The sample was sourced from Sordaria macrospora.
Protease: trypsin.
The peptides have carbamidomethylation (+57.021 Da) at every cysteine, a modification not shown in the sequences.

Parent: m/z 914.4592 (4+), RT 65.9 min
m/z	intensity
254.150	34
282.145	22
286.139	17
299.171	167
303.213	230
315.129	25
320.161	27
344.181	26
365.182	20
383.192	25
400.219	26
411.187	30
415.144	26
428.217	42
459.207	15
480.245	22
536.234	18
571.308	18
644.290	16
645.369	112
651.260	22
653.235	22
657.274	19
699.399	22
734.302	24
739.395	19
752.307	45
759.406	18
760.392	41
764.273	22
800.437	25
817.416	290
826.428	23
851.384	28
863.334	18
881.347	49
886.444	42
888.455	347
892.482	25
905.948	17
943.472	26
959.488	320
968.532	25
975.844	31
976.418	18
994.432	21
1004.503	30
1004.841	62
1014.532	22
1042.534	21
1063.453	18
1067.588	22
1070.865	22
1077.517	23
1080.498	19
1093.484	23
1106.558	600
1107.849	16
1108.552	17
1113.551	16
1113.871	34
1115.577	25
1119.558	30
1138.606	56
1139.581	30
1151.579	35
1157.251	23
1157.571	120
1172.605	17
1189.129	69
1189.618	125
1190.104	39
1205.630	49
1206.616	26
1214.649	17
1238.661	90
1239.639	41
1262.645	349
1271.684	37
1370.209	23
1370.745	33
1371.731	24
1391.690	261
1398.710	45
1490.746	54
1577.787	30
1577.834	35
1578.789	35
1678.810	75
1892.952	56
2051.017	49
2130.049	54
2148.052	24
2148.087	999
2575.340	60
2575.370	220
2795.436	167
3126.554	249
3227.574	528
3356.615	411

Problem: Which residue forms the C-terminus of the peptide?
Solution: R, that is, arginine.

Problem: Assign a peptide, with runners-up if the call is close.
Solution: GQLETDSEGYVVTKPGTTLTSVEGVFAAGDVQDKR - firm, 99%

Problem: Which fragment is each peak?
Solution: [(282.145, "b3-NH3"), (286.139, "internal-VEG"), (299.171, "b3"), (303.213, "y2"), (315.129, "internal-AAGD"), (320.161, "internal-GYV"), (344.181, "internal-LET"), (400.219, "a4"), (411.187, "b4-NH3"), (428.217, "b4"), (459.207, "internal-LETD"), (480.245, "y9(2+)"), (571.308, "internal-PGTTLT"), (644.290, "b6"), (645.369, "y5"), (759.406, "y22(3+)"), (760.392, "y6"), (817.416, "y7"), (888.455, "y8"), (959.488, "y9"), (1004.503, "y29(3+)"), (1004.841, "y29(3+) isotope"), (1106.558, "y10"), (1119.558, "y32(3+)"), (1138.606, "y22(2+)"), (1157.251, "y33(3+)"), (1189.129, "y23(2+)"), (1205.630, "y11"), (1238.661, "y24(2+)"), (1262.645, "y12"), (1391.690, "y13"), (1490.746, "y14"), (1577.787, "y15"), (1578.789, "y15 isotope"), (1678.810, "y16"), (1892.952, "y18"), (2051.017, "y20"), (2130.049, "y21-H2O"), (2148.052, "b21-NH3"), (2148.087, "y21"), (2575.370, "y25"), (2795.436, "y27"), (3126.554, "y30"), (3227.574, "y31"), (3356.615, "y32")]

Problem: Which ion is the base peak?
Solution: The ion at m/z 2148.087 is y21, corresponding to the last 21 residues (PGTTLTSVEGVFAAGDVQDKR), charge 1+.

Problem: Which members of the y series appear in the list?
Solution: y2, y5, y6, y7, y8, y9, y10, y11, y12, y13, y14, y15, y16, y18, y20, y21, y22, y23, y24, y25, y27, y29, y30, y31, y32 and y33.

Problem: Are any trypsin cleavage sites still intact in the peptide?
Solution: Count: 1. Location: after K34.